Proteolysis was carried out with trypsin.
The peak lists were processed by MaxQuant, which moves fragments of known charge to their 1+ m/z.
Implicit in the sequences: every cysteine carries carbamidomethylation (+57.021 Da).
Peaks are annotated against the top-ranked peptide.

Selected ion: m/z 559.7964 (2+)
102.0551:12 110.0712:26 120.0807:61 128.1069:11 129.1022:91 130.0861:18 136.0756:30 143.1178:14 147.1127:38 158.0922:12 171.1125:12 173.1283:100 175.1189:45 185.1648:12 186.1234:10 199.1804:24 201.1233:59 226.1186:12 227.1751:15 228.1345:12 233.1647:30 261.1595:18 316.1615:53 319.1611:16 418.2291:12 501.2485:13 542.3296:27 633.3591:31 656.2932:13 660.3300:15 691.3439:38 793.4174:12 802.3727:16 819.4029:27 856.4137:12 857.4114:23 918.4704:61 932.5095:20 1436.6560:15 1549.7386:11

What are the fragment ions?
y1-H2O (129.1022) | y1-NH3 (130.0861) | y1 (147.1127) | a2 (173.1283) | b2 (201.1233) | y3 (319.1611) | y4 (418.2291) | internal-IVQC (501.2485) | y6 (691.3439) | y7-NH3 (802.3727) | y7 (819.4029) | y8 (918.4704)

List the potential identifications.
SIVQCIVGDK
Reliability: 99%

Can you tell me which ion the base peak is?
The identity of the m/z 173.1283 peak is a2: the first 2 residues (SI), charge 1+, minus CO.

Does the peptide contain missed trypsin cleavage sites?
Count: 0.

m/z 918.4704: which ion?
m/z: 918.4704 | Ion: y8 | Description: the last 8 residues (VQCIVGDK), charge 1+